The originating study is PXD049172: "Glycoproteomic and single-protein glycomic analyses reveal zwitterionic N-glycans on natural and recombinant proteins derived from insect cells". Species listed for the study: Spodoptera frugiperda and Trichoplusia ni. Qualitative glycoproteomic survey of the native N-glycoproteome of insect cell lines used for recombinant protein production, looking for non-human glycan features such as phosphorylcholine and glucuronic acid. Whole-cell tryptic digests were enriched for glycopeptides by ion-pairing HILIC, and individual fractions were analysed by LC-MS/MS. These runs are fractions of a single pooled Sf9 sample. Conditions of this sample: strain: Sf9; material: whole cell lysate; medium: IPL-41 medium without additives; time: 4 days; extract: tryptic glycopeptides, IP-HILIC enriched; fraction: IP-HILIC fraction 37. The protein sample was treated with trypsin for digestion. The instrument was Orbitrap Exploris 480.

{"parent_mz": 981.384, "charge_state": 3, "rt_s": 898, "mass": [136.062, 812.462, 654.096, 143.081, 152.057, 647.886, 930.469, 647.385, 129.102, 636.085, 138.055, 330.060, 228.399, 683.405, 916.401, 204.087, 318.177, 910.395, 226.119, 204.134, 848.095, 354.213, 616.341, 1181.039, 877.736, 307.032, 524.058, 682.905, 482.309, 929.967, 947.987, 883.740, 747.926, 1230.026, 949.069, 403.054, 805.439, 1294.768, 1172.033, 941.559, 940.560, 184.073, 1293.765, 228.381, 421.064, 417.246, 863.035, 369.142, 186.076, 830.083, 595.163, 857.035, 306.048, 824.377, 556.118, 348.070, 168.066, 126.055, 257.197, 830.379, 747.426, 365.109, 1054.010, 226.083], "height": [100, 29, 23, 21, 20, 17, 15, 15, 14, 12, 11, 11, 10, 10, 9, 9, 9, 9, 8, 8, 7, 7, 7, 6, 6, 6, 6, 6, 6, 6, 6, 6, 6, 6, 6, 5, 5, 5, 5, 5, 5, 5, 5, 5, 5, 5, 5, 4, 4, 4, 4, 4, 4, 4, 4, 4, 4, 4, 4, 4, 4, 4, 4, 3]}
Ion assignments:
204.134	y2
318.177	y3
417.246	y4
616.341	y6
812.462	y8
940.560	y9
1293.765	y12
647.385	y12^2
682.905	y13^2
747.426	y14^2
143.081	b2
129.102	y1-H2O
647.886	y12^2 13C
683.405	y13^2 13C
747.926	y14^2 13C
941.559	y9 13C
1294.768	y12 13C
Peptide candidates:
- AAES(+79.97)S(+79.97)DDDSS(+79.97)EDEAPQKKPVAQVNGK [0.25]
- AAES(+79.97)S(+79.97)DDDS(+79.97)SEDEAPQKKPVAQVNGK [0.25]
- AAES(+79.97)SDDDS(+79.97)S(+79.97)EDEAPQKKPVAQVNGK [0.20]
- AAESS(+79.97)DDDS(+79.97)S(+79.97)EDEAPQKKPVAQVNGK [0.15]
- something unlisted [0.15]
The peaks do not settle the modification site.
Measured neutral mass: 2941.130 Da